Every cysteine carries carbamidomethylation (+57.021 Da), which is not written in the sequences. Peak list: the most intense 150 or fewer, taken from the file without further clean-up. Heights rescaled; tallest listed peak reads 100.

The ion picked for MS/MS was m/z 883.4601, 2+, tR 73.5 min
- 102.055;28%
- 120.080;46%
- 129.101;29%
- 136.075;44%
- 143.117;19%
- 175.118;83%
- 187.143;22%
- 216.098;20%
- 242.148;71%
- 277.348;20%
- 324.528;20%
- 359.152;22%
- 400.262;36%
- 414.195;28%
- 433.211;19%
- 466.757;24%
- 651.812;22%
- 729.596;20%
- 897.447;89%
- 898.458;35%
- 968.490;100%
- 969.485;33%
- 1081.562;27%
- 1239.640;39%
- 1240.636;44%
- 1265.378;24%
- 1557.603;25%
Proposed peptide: IQEGVSALAGYGGIFQR - highly likely, 90%
PTMs: none; Molecular formula: C79H124N22O24; Calculated mass: 1764.9159 Da; Species: Streptomyces coelicolor; Neutral mass: 1764.906 Da
Fragment ions: 102.055 immonium E, 120.080 immonium F, 136.075 immonium Y, 175.118 y1, 242.148 b2, 414.195 int(QEGV), 433.211 y3-NH3, 897.447 y8, 898.458 y8 isotope, 968.490 y9, 969.485 y9 isotope, 1081.562 y10, 1239.640 y12, 1240.636 y12 isotope

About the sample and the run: Material from Streptomyces coelicolor A3(2) was analysed. Sample details: strain: A3(2); material: 70S ribosome fraction; genotype: wild type; treatment: untreated. The protein sample was treated with trypsin for digestion. For these measurements the instrument was Q Exactive and fragmentation was done by HCD.